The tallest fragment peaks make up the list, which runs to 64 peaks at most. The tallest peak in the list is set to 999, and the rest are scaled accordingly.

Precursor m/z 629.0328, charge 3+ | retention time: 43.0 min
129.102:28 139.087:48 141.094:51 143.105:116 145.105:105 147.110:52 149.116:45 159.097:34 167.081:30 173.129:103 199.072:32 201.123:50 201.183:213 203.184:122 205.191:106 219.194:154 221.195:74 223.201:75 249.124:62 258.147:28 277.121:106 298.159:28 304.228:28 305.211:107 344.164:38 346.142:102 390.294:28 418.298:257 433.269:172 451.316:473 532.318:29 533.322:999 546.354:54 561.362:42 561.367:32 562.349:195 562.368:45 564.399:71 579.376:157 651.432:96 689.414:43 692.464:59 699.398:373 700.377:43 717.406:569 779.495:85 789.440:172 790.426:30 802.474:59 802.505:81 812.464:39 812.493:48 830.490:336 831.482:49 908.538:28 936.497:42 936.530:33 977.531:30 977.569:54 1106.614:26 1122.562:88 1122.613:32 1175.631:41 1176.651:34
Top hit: [iTRAQ8plex]-LDPSIFESLQK[iTRAQ8plex]
Probability correct: 99%
PTMs: an iTRAQ 8-plex tag on the N-terminus and an iTRAQ 8-plex tag on K11; Molecular formula: C72[13C]14H141N19[15N]2O25; Species: Felis catus; Stretches of unproven order: P3-S4
Peak annotations:
129.102 28 ?
139.087 48 ?
141.094 51 ?
143.105 116 ?
145.105 105 ?
147.110 52 ?
149.116 45 ?
159.097 34 ?
167.081 30 ?
173.129 103 internal SI-CO
199.072 32 ?
201.123 50 internal SI
201.183 213 ?
203.184 122 ?
205.191 106 ?
219.194 154 ?
221.195 74 ?
223.201 75 ?
249.124 62 internal FE-CO
258.147 28 ?
277.121 106 internal FE
298.159 28 ?
304.228 28 ?
305.211 107 tag ion
344.164 38 ?
346.142 102 ?
390.294 28 a1
418.298 257 b1
433.269 172 ?
451.316 473 y1
532.318 29 ?
533.322 999 b2
546.354 54 ?
561.362 42 ?
561.367 32 y2-H2O
562.349 195 y2-NH3
562.368 45 ?
564.399 71 ?
579.376 157 y2
651.432 96 ?
689.414 43 a4
692.464 59 y3
699.398 373 b4-H2O
700.377 43 ?
717.406 569 b4
779.495 85 y4
789.440 172 ?
790.426 30 ?
802.474 59 ?
802.505 81 a5
812.464 39 ?
812.493 48 b5-H2O
830.490 336 b5
831.482 49 ?
908.538 28 y5
936.497 42 ?
936.530 33 ?
977.531 30 ?
977.569 54 b6
1106.614 26 b7
1122.562 88 ?
1122.613 32 ?
1175.631 41 b8-H2O
1176.651 34 ?

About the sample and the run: Sample from Felis catus. Experimental condition: time: 7 days post-infection. Protein digestion was performed with trypsin. Tandem mass spectra were obtained on TripleTOF 5600.